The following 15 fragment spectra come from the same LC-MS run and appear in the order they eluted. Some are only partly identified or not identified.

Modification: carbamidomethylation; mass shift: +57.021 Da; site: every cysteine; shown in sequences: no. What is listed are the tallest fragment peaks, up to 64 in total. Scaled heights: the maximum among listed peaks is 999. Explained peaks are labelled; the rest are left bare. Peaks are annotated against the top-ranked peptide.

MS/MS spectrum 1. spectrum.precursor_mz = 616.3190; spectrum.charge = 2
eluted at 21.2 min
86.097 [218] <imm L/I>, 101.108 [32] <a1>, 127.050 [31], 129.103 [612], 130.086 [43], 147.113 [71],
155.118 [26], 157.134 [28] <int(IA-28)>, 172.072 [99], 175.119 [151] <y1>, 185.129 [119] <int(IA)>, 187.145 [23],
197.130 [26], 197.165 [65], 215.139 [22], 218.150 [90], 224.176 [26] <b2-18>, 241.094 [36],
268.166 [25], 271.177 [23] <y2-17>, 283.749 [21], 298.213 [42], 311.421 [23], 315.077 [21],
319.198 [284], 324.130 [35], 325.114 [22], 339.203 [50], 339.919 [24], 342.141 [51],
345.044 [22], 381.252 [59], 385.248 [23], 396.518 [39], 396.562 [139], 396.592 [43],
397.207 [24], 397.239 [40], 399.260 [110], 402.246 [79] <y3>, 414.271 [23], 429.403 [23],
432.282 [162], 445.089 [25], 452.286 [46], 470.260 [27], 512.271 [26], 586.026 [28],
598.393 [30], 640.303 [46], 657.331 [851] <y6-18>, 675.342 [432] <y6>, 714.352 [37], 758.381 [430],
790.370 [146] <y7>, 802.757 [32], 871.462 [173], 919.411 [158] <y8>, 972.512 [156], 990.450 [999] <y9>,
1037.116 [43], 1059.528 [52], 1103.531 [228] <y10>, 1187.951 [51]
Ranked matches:
#1 KIAEDGTN[Deamidated]NIR (confidence 95%)

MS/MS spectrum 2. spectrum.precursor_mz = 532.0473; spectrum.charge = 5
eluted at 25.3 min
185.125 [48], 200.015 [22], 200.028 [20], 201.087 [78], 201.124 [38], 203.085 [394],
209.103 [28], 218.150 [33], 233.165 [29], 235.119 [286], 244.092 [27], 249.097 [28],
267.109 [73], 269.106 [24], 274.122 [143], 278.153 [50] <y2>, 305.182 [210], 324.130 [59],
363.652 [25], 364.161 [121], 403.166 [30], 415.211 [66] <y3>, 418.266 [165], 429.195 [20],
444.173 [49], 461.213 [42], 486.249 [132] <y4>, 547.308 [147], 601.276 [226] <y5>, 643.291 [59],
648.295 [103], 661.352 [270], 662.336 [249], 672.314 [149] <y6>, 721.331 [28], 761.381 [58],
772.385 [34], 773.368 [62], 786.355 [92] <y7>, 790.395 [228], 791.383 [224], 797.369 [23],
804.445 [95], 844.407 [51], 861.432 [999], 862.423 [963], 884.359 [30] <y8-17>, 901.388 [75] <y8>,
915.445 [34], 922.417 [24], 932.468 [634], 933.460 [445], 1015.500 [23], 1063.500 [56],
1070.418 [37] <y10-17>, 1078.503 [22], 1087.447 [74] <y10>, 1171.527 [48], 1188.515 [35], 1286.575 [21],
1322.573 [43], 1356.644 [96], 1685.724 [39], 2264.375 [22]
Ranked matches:
#1 LAPHEPVSSYHHNVGEDNADAHMK as its M+1 isotope (confidence 90%)

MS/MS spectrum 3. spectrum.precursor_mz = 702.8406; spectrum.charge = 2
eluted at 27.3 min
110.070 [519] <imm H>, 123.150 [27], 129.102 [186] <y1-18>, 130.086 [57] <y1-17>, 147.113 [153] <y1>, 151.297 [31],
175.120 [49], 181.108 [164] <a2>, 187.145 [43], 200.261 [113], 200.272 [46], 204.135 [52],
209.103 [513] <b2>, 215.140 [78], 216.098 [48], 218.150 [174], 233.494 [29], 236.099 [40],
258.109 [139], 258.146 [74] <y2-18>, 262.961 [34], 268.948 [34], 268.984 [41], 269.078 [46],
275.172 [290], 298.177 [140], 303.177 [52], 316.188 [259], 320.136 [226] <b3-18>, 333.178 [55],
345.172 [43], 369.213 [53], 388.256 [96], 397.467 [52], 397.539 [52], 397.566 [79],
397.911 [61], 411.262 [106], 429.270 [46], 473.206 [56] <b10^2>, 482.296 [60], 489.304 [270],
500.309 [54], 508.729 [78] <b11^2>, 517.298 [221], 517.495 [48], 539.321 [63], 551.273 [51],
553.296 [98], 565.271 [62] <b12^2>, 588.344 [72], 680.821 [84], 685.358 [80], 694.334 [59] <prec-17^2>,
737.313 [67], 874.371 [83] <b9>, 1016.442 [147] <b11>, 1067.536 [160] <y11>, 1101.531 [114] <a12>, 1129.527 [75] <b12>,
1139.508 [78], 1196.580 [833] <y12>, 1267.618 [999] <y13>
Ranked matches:
#1 HAETAGVADAALEK plus a sodium ion in place of a proton (+21.982 Da), site not determined (confidence 90%)

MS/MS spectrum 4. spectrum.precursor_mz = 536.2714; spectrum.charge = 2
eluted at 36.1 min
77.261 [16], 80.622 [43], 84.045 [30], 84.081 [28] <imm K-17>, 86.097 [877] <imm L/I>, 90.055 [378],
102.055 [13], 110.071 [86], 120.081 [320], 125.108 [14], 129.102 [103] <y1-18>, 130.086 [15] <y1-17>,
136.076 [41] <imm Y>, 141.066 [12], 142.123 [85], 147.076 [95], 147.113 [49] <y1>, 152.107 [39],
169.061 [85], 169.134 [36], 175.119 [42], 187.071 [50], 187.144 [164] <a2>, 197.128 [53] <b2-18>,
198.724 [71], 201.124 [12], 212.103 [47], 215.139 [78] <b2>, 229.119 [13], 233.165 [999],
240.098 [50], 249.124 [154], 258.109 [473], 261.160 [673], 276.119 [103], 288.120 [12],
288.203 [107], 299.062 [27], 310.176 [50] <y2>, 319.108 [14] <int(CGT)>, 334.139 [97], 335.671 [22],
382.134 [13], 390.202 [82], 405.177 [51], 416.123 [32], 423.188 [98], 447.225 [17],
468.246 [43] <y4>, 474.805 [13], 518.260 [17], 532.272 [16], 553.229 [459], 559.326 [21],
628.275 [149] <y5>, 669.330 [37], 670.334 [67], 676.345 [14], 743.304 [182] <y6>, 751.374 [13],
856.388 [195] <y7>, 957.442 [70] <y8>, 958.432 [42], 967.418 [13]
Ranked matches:
#1 LTLDCGTYK as its M+1 isotope (confidence 90%)

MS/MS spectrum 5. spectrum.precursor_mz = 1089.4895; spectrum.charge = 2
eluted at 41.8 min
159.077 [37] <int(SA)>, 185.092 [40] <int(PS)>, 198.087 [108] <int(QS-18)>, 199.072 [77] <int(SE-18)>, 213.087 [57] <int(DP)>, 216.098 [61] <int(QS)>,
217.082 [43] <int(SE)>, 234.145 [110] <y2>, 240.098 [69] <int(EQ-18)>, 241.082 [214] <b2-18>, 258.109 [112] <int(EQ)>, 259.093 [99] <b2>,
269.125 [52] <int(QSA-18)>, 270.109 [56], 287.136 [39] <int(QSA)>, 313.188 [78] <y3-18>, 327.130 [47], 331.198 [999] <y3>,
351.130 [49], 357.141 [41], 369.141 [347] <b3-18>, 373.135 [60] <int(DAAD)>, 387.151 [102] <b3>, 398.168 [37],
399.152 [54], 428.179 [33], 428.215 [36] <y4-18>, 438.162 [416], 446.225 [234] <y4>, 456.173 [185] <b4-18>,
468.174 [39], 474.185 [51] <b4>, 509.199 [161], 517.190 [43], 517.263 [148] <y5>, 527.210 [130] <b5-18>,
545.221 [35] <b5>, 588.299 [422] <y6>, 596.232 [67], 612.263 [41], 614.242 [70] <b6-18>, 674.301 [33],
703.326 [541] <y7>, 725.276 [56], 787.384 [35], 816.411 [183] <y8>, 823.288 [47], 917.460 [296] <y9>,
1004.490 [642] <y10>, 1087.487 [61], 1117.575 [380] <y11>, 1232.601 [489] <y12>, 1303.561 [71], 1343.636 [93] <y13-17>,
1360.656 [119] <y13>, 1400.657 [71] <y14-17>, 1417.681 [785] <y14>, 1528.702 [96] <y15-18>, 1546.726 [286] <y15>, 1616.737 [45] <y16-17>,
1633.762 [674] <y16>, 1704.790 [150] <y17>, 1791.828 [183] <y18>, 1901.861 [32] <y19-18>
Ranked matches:
#1 EEQSASEGQDLSTIDAADPSK (confidence 99%)

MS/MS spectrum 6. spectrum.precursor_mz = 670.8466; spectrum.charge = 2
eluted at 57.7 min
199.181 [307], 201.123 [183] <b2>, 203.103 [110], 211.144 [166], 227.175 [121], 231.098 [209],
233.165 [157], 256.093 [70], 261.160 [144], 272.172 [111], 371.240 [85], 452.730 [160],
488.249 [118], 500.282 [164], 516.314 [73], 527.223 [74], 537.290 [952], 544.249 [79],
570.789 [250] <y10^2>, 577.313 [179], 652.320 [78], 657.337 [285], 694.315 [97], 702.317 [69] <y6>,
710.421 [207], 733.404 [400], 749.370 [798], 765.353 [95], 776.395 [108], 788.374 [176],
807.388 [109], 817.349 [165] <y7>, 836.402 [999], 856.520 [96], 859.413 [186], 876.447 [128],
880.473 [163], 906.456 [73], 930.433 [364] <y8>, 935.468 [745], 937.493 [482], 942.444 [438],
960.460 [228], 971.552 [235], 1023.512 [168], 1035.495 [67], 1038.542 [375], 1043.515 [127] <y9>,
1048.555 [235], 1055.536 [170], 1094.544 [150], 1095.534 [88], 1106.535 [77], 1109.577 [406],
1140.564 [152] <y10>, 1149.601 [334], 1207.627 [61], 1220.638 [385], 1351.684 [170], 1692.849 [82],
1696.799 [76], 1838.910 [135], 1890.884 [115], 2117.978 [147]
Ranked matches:
#1 LSPLLDAEHQAF (confidence 90%)

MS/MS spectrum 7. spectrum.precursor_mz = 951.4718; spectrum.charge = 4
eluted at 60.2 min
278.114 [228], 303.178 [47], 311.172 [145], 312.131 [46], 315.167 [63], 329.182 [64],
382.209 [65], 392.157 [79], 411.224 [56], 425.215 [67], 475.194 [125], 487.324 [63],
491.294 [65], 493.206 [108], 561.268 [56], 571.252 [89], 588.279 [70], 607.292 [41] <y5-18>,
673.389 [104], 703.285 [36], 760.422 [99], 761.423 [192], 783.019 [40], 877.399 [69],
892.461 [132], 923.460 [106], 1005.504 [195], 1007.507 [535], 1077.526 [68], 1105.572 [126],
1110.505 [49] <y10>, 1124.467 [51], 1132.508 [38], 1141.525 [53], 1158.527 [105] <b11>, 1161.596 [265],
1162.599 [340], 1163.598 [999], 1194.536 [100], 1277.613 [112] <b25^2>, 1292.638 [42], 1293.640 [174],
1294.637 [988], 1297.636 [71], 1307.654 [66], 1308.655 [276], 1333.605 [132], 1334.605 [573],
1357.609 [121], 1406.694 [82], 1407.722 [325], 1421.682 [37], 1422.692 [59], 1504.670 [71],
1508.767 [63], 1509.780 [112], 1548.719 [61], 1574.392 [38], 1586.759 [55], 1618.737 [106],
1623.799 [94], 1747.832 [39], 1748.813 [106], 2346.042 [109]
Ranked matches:
#1 EAMEHGVLAGYPVVDVGSTVLDGKEHPVDSSEMAFK as its M+2 isotope (confidence 40%)

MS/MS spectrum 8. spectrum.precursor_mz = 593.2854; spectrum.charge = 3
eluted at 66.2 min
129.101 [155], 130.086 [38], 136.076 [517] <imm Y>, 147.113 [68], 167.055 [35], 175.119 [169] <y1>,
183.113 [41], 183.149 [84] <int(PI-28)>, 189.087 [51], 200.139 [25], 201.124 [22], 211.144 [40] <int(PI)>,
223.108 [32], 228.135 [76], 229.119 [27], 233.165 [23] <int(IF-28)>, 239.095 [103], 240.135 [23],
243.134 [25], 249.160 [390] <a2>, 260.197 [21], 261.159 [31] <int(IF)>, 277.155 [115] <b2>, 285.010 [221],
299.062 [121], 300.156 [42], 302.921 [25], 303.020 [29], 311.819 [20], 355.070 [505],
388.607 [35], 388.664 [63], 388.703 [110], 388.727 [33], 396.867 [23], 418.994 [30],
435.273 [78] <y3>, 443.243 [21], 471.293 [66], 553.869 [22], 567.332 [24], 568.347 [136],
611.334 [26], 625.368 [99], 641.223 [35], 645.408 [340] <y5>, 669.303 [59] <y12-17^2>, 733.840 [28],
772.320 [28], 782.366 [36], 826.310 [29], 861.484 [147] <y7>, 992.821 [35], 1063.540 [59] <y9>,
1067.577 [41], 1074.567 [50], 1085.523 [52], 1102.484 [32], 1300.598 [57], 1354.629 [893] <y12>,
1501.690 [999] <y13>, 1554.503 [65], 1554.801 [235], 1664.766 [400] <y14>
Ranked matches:
#1 IYFPGDSDSEPIFIR with a sodium ion in place of a proton (+21.982 Da) (unlocalised) (confidence 90%)

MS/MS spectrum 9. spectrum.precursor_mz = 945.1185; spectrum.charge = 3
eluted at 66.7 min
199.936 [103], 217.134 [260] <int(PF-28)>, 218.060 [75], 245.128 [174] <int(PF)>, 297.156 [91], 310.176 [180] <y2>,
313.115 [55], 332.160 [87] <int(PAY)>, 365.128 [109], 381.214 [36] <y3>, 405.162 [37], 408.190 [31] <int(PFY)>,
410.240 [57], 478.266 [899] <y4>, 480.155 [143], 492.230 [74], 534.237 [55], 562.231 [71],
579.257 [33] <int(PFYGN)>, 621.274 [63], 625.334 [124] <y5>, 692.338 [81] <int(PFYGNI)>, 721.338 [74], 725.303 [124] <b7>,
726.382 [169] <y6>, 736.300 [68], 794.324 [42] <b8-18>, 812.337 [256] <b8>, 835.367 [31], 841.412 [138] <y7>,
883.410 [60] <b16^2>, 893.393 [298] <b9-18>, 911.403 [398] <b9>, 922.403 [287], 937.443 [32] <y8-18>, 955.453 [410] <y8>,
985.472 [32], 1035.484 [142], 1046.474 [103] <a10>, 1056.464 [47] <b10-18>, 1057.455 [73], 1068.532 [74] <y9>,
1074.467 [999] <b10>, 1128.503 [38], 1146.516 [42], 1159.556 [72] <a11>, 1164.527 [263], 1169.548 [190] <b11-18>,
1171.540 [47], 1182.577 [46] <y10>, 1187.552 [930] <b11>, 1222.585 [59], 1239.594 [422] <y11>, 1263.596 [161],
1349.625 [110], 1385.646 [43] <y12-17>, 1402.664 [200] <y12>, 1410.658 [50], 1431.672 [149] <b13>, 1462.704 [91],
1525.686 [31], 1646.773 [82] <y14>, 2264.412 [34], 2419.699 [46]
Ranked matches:
#1 AMANAEHSVYLPFYGNINDTFPAYK (confidence 99%)

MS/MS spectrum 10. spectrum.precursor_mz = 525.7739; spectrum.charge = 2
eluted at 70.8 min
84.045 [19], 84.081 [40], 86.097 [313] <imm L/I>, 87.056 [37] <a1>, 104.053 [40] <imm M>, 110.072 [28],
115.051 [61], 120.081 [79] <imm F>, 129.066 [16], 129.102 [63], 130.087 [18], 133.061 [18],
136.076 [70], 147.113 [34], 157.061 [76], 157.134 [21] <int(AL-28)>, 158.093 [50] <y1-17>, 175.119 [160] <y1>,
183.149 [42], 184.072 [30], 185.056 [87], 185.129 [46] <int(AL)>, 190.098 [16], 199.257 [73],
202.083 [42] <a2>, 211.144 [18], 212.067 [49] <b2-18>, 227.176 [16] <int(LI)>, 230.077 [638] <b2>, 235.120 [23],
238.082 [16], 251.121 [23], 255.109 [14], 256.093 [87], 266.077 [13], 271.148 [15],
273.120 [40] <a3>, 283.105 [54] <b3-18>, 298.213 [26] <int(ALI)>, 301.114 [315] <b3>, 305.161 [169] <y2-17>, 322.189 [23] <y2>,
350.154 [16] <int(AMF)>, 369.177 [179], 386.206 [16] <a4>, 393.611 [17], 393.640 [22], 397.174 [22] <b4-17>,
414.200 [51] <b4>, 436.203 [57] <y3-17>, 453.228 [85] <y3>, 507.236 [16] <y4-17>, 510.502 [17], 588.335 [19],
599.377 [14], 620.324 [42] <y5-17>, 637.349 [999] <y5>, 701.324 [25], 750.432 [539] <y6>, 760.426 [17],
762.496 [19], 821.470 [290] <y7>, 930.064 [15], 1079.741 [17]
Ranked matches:
#1 NN[Deamidated]ALIAMFR (confidence 65%)
#2 N[Deamidated]NALIAMFR (confidence 30%)

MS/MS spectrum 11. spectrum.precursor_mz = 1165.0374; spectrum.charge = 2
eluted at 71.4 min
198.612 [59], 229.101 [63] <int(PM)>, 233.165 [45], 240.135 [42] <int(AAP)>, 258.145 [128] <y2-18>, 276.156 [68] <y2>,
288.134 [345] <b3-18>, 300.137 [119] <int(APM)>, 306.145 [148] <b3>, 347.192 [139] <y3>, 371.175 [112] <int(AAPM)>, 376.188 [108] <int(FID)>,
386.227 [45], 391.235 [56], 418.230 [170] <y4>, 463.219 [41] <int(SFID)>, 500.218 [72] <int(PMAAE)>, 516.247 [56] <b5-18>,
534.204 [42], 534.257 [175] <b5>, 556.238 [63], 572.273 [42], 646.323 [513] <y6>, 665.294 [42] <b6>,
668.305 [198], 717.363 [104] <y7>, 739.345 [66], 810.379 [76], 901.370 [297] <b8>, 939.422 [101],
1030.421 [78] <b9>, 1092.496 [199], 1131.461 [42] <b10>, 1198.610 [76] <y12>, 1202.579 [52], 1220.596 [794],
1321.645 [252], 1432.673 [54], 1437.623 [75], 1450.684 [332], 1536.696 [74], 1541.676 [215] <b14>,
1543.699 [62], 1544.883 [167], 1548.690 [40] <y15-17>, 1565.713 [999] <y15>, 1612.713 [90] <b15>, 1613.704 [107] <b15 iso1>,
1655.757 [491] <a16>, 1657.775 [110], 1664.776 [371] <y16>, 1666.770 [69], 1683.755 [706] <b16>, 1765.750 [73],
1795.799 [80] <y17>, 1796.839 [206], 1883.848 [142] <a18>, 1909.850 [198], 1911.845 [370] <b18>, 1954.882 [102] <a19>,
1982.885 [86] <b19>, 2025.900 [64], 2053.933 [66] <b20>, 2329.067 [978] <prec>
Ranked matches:
#1 ASFIDMVDETPAIEAAPMAAEK with a sodium ion in place of a proton (+21.982 Da); the site is not settled (confidence 90%)

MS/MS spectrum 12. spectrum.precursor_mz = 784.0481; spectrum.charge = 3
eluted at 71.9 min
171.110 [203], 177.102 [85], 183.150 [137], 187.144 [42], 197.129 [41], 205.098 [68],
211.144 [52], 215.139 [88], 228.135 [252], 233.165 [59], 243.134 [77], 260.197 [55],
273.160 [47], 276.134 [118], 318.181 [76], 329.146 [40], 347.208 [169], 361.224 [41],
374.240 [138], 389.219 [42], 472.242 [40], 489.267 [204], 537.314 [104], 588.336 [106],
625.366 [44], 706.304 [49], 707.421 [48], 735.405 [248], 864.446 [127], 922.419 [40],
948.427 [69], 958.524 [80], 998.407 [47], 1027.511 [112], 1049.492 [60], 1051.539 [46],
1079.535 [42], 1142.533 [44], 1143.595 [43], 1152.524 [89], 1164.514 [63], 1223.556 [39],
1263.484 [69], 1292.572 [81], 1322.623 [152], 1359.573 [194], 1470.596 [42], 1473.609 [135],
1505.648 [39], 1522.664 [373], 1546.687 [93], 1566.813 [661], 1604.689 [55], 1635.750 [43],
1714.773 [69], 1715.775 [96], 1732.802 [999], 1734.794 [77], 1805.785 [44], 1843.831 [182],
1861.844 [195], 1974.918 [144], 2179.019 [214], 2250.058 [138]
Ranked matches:
#1 AGLYFSHLDWSHPDYASILR as its M+2 isotope (confidence 60%)

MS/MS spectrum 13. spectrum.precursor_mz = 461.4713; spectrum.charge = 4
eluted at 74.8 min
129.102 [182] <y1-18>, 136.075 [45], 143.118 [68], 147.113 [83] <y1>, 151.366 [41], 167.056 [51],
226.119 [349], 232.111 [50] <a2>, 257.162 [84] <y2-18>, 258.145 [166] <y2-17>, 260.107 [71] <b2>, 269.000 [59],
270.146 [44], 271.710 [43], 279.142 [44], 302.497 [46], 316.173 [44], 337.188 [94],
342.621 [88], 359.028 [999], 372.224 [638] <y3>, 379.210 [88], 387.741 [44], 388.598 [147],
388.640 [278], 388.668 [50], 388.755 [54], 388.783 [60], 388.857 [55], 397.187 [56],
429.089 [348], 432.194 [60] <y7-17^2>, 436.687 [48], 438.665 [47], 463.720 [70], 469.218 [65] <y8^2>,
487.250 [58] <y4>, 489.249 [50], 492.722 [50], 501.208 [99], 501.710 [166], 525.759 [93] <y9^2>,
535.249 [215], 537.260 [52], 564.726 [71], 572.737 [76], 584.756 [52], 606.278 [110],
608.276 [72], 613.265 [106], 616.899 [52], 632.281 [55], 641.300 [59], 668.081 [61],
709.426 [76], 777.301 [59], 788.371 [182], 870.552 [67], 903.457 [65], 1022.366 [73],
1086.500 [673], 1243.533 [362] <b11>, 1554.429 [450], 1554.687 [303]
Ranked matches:
#1 VCTGLDFLGLEIDPQK, carrying a calcium ion in place of two protons (+37.947 Da) at an undetermined site (confidence 40%)

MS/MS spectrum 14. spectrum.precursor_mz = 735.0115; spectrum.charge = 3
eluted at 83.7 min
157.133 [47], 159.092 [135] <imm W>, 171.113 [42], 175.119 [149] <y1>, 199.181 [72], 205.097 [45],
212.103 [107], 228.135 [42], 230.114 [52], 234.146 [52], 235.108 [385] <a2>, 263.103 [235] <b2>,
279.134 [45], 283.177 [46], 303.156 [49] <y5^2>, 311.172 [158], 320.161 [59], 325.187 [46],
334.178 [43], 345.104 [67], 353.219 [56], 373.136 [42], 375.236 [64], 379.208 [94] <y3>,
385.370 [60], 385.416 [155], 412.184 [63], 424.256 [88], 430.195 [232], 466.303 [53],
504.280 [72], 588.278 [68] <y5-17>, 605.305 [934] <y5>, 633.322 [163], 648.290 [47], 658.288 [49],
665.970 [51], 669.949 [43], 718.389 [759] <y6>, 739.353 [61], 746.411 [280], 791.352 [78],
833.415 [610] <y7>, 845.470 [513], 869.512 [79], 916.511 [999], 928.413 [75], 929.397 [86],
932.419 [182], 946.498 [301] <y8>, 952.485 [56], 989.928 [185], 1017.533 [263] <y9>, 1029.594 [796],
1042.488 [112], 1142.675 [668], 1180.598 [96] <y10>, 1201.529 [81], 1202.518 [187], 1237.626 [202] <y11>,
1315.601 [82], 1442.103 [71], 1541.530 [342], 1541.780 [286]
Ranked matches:
#1 DFMTSPTWGYALDLPEGFR (confidence 99%)

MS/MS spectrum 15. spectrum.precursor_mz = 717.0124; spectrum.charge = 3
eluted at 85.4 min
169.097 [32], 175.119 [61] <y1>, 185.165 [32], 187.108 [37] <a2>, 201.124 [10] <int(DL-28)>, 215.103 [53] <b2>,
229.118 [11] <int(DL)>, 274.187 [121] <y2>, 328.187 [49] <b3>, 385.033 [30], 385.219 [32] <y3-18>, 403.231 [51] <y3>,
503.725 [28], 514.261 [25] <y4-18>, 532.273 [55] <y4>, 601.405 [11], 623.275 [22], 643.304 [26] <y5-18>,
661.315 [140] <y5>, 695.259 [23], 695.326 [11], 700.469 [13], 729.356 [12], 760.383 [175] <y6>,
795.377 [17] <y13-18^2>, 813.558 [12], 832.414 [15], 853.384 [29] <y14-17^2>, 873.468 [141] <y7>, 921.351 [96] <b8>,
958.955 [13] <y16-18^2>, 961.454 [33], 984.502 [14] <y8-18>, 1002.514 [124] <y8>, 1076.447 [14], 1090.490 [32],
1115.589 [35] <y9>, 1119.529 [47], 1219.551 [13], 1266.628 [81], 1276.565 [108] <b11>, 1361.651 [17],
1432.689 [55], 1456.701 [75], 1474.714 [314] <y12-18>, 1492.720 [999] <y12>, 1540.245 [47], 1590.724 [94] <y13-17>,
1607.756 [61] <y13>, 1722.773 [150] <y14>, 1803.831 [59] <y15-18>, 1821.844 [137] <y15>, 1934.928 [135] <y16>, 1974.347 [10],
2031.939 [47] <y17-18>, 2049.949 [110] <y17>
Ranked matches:
#1 VDLVDDPELIELVEEEVR, carrying a calcium ion in place of two protons (+37.947 Da) at an undetermined site (confidence 90%)

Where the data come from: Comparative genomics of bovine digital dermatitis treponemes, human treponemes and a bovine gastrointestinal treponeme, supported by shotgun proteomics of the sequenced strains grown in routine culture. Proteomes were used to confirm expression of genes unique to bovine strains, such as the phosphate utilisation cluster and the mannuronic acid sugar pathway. Recorded for this sample: organism: Treponema phagedenis; material: cell pellet. Protease: trypsin. Instrument: Q Exactive.